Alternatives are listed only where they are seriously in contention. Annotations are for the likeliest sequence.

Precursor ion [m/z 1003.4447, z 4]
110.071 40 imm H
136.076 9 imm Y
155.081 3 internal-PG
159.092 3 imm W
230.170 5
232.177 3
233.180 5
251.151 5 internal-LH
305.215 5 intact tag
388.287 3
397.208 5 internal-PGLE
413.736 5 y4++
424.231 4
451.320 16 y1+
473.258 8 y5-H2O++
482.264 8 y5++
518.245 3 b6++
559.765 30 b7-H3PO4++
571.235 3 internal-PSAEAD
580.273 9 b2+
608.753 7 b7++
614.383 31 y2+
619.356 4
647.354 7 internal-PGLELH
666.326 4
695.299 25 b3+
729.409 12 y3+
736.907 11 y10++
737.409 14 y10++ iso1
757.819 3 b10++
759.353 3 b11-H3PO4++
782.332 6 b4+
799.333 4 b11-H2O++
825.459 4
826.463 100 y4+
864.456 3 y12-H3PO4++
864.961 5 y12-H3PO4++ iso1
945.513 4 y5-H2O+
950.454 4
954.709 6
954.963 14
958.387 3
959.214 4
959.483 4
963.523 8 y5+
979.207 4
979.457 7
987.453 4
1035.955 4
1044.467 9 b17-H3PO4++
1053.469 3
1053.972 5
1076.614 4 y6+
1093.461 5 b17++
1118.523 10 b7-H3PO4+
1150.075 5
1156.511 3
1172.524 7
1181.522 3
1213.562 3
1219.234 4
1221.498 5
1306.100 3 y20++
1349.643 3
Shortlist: {"[TMTpro]-C[Carbamidomethyl]DDSPRT[Phospho]PSNTPSAEADWS[Phospho]PGLELHPDYK[TMTpro]": "highly likely"}
PTMs: a TMTpro tag on the N-terminus, carbamidomethylation on C1, phosphorylation on T7, phosphorylation on S19 and a TMTpro tag on K29 | Calculated monoisotopic mass: 4009.7728 Da | Matched intensity: 77% | Backbone bonds with an ion: 15 of 28 | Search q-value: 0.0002 | Source protein: Deoxynucleoside triphosphate triphosphohydrolase SAMHD1 (SAMHD1, Q9Y3Z3) | Protein positions: 15-43 | Organism: Homo sapiens | Order taken from the database: C1-D2, P5-R6, P8-S9, T11-D17, W18-S19, P20-E23

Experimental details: The sample under study is from Homo sapiens. CSK lysis, reduction/alkylation, LysC/trypsin digestion, TMTpro 16plex labelling, pooling, high pH reversed-phase fractionation, Fe-NTA phosphopeptide enrichment; nanoLC on Aurora C18, 100 min gradient, Orbitrap Exploris 480 turboTMTpro, HCD. Sample conditions: strain: HEC-50B; material: cells; time: 12 days culture; extract: phosphopeptides (Fe-NTA enrichment); mixed conditions: wild type and MAPK14 knockout, 2D monolayer and 3D spheroid; fraction: 4. Protein digestion was performed with trypsin. Measured on Orbitrap Exploris 480 (HCD).